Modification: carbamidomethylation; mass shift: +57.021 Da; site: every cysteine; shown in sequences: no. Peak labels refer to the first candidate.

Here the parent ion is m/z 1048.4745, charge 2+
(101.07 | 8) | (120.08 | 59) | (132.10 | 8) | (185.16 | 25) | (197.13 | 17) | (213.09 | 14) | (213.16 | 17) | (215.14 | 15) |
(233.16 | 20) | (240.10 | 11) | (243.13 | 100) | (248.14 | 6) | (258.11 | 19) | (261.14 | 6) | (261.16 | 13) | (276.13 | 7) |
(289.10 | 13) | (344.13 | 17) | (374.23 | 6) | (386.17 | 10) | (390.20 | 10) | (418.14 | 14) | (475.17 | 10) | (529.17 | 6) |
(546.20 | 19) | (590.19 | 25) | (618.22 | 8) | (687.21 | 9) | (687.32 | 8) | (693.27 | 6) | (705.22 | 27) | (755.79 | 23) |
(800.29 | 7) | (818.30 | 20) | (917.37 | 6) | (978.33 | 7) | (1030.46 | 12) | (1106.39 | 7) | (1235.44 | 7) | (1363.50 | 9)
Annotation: imm(Q) = 101.07, imm(F) = 120.08, y1 = 132.10, a2 = 185.16, b2 = 213.16, y2-H2O = 243.13, y2 = 261.14, PDM internal = 344.13, y3 = 374.23, QEQ internal = 386.17, FLE internal = 390.20, CQE internal = 418.14, PDMM internal = 475.17, CQEQ internal = 546.20, PDMMD internal = 590.19, b6 = 687.32, PDMMDD internal = 705.22, b8 = 917.37, b9 = 1030.46
Sequence: LVPDMMDDICQEQFLEL - 0.90
PTMs: only the fixed ones; Monoisotopic mass: 2094.9312 Da; Precursor error: +1.5 ppm; Matched intensity: 61%; Observed mass: 2094.934 Da; Order not fixed by the main ion series: L1-V2, P3-M6, C10-F14

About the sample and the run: Species: Homo sapiens. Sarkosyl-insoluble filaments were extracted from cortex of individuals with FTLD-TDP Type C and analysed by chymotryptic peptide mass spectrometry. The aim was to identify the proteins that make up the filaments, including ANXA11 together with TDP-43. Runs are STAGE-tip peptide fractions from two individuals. Sample conditions: material: prefrontal cortex, sarkosyl-insoluble filament extract; clinical group: FTLD-TDP type C; extract: sarkosyl-insoluble, chymotrypsin digest; fraction: 3. Proteolysis: chymotrypsin. Setup: Q Exactive Plus, HCD.